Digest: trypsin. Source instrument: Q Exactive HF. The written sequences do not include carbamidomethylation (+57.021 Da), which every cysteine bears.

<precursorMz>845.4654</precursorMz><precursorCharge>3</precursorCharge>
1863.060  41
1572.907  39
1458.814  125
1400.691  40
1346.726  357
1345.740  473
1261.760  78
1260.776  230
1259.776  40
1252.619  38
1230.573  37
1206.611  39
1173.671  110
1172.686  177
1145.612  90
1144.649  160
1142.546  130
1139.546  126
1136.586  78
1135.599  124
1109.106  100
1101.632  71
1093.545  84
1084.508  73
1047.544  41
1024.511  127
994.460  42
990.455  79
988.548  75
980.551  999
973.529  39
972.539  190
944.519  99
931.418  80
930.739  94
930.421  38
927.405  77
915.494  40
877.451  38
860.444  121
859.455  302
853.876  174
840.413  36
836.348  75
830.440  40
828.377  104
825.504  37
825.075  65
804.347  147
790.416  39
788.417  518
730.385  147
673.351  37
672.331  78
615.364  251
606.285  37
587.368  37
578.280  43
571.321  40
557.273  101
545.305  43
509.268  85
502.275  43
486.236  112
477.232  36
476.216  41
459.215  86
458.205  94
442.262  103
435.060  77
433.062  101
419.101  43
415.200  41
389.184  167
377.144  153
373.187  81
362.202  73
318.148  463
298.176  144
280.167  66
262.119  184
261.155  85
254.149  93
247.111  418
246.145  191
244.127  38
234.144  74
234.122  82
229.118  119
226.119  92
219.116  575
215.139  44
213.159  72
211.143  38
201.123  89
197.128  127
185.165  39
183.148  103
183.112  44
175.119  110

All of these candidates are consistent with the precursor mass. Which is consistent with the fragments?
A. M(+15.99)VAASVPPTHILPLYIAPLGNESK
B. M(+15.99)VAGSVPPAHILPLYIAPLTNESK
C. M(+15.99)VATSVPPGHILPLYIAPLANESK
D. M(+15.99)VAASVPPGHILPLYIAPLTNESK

Answer: D

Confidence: 99%
Ion assignments: 183.112 = b2-CH4SO | 183.148 = int(LP-CO) | 197.128 = int(VP) | 211.143 = int(LP) | 215.139 = int(LT) | 219.116 = a2 | 234.144 = y2 | 247.111 = b2 | 254.149 = b3-CH4SO | 318.148 = b3 | 389.184 = b4 | 458.205 = b5-H2O | 459.215 = y4-H2O | 476.216 = b5 | 477.232 = y4 | 502.275 = int(PPGHI) | 557.273 = b6-H2O | 578.280 = y5 | 615.364 = int(PPGHIL) | 672.331 = b7 | 673.351 = y6-H2O | 788.417 = y7 | 859.455 = y8 | 972.539 = y9 | 980.551 = y18 2+ | 1109.106 = y21 2+ | 1135.599 = y10 | 1144.649 = y22 2+ | 1345.740 = y12 | 1458.814 = y13 | 1863.060 = y17